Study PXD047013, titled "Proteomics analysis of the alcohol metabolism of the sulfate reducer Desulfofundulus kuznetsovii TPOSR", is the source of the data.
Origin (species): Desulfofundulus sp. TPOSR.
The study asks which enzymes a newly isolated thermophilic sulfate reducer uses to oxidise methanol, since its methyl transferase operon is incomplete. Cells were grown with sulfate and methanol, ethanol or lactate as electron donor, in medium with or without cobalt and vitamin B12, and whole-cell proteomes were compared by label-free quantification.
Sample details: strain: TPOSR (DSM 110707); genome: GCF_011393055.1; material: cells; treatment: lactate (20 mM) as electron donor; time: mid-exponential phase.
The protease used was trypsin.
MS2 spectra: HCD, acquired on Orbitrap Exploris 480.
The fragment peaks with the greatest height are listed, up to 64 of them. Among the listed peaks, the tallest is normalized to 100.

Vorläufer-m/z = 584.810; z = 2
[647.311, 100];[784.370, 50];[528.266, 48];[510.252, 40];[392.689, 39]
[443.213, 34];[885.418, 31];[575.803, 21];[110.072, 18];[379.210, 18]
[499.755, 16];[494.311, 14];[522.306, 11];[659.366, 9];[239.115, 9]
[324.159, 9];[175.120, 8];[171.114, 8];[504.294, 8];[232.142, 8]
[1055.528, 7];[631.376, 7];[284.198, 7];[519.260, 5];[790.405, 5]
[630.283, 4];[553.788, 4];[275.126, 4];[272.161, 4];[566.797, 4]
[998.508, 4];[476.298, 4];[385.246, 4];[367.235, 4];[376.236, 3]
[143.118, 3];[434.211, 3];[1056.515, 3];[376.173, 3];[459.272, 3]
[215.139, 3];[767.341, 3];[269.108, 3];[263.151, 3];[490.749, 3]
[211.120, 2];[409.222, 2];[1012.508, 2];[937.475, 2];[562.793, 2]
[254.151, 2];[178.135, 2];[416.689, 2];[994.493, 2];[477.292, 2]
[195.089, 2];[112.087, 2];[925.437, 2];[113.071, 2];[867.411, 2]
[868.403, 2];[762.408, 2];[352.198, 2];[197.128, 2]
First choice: LGLTHHMFGR
Confidence in the match: 99%
PTMs: none
Formula: C52H81N17O12S
Calculated mass: 1167.5971 Da
Bond coverage: 9 of 9
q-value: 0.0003
Ions assigned: 175.120 (y(1)+), 232.142 (y(2)+), 379.210 (y(3)+), 510.252 (y(4)+), 647.311 (y(5)+), 324.159 (y(5)++), 784.370 (y(6)+), 392.689 (y(6)++), 885.418 (y(7)+), 443.213 (y(7)++), 998.508 (y(8)+), 499.755 (y(8)++), 1055.528 (y(9)+), 528.266 (y(9)++), 171.114 (b(2)+), 284.198 (b(3)+), 385.246 (b(4)+), 522.306 (b(5)+), 659.366 (b(6)+), 790.405 (b(7)+), 937.475 (b(8)+), 994.493 (b(9)+), 630.283 (y(5)-NH3+), 767.341 (y(6)-NH3+), 867.411 (y(7)-H2O+), 434.211 (y(7)-H2O++), 490.749 (y(8)-H2O++), 519.260 (y(9)-H2O++), 367.235 (b(4)-H2O+), 504.294 (b(5)-H2O+), 143.118 (a(2)+), 494.311 (a(5)+), 762.408 (a(7)+), 575.803 (p-H2O++), 197.128 (internal-LT-H2O), 211.120 (internal-TH-CO), 215.139 (internal-LT), 239.115 (internal-TH), 254.151 (internal-GLT-H2O), 269.108 (internal-HM), 272.161 (internal-GLT), 275.126 (internal-HH), 352.198 (internal-LTH), 376.173 (internal-THH), 409.222 (internal-GLTH), 110.072 (H immonium), 112.087 (R-NH3 immonium)